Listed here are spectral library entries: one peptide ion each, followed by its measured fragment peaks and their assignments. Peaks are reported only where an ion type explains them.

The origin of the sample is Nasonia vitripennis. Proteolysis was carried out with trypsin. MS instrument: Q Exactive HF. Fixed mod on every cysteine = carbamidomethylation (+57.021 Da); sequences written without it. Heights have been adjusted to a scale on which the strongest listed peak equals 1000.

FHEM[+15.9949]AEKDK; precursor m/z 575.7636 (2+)
[
129.102 <609> [y(1)-H2O]
147.113 <198> [y(1)]
262.141 <186> [y(2)]
285.132 <1000> [b(2)]
414.176 <160> [b(3)]
502.230 <242> [y(8)++]
543.765 <600> [precursor-CH4SO++]
866.388 <548> [y(7)]
]
Probability correct: 99%

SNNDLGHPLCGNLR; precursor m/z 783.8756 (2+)
[
110.071 <60> [immonium H]
167.093 <22> [internal GH-CO]
175.118 <56> [y(1)]
195.087 <33> [internal GH]
202.082 <65> [b(2)]
288.203 <17> [y(2)]
308.171 <25> [internal LGH]
414.124 <32> [b(4)-NH3]
431.151 <119> [b(4)]
459.266 <65> [y(4)]
483.750 <64> [y(8)++]
512.260 <30> [y(9)++]
516.241 <24> [a(5)]
527.211 <20> [b(5)-NH3]
544.239 <17> [b(5)]
568.800 <53> [y(10)++]
583.250 <20> [b(11)++]
584.234 <20> [b(6)-NH3]
601.253 <32> [b(6)]
619.297 <75> [y(5)]
626.315 <19> [y(11)++]
683.339 <50> [y(12)++]
710.321 <187> [a(7)]
720.296 <34> [b(7)-H2O]
721.290 <58> [b(7)-NH3]
732.378 <43> [y(6)]
738.314 <218> [b(7)]
740.352 <19> [y(13)++]
774.869 <36> [precursor-H2O++]
775.363 <111> [precursor-NH3++]
812.409 <24> [y(7)-NH3]
829.433 <1000> [y(7)]
948.456 <30> [b(9)]
966.492 <118> [y(8)]
1023.513 <254> [y(9)]
1136.602 <62> [y(10)]
1251.623 <26> [y(11)]
1365.663 <15> [y(12)]
]
Probability correct: 99%

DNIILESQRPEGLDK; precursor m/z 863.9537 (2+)
[
129.102 <142> [y(1)-H2O]
130.086 <85> [y(1)-NH3]
147.113 <187> [y(1)]
199.181 <45> [internal II-CO]
200.139 <35> [internal NI-CO]
202.082 <39> [a(2)]
212.066 <46> [b(2)-H2O]
213.050 <37> [b(2)-NH3]
227.175 <38> [internal II]
228.133 <40> [internal NI]
230.077 <1000> [b(2)]
262.139 <169> [y(2)]
315.166 <219> [a(3)]
343.161 <988> [b(3)]
428.249 <38> [a(4)]
432.244 <148> [y(4)]
439.218 <42> [b(4)-NH3]
456.245 <397> [b(4)]
569.329 <79> [b(5)]
636.332 <145> [y(11)++]
658.340 <187> [y(6)]
692.874 <244> [y(12)++]
698.371 <35> [b(6)]
749.417 <109> [y(13)++]
806.438 <115> [y(14)++]
814.443 <97> [y(7)]
854.947 <74> [precursor-H2O++]
855.444 <136> [precursor-NH3++]
942.505 <76> [y(8)]
1011.523 <40> [y(9)-H2O]
1029.533 <428> [y(9)]
1069.564 <164> [b(9)]
1140.566 <80> [y(10)-H2O]
1158.575 <523> [y(10)]
1253.648 <52> [y(11)-H2O]
1254.647 <60> [y(11)-H2O isotope]
1271.659 <793> [y(11)]
1295.651 <91> [b(11)]
1384.742 <383> [y(12)]
1465.767 <103> [b(13)]
1580.790 <145> [b(14)]
]
Probability correct: 99%

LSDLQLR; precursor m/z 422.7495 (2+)
[
84.045 <36> [immonium Q-NH3]
86.097 <1000> [immonium L/I]
88.039 <25> [immonium D]
101.071 <31> [immonium Q]
173.128 <217> [a(2)]
175.119 <130> [y(1)]
183.113 <30> [b(2)-H2O]
201.123 <127> [b(2)]
271.174 <14> [y(2)-NH3]
288.203 <169> [y(2)]
298.139 <25> [b(3)-H2O]
316.151 <27> [b(3)]
416.262 <61> [y(3)]
529.344 <104> [y(4)]
644.372 <106> [y(5)]
731.402 <77> [y(6)]
]
Probability correct: 99%

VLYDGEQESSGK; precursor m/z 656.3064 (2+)
[
129.102 <115> [y(1)-H2O]
130.086 <21> [y(1)-NH3]
136.076 <427> [immonium Y]
147.112 <60> [y(1)]
185.164 <1000> [a(2)]
189.086 <73> [internal ES-CO]
204.133 <53> [y(2)]
213.159 <496> [b(2)]
217.081 <71> [internal ES]
249.160 <80> [internal LY-CO]
251.102 <62> [internal YD-CO]
277.154 <17> [internal LY]
279.097 <88> [internal YD]
291.165 <53> [y(3)]
336.120 <17> [internal YDG]
378.198 <116> [y(4)]
392.178 <18> [internal LYD]
491.249 <15> [b(4)]
507.238 <81> [y(5)]
541.220 <18> [y(10)-H2O++]
550.227 <25> [y(10)++]
618.273 <27> [y(6)-NH3]
635.300 <156> [y(6)]
764.338 <51> [y(7)]
821.362 <363> [y(8)]
918.378 <16> [y(9)-H2O]
936.388 <556> [y(9)]
1081.437 <60> [y(10)-H2O]
1099.452 <892> [y(10)]
1212.537 <83> [y(11)]
]
Probability correct: 99%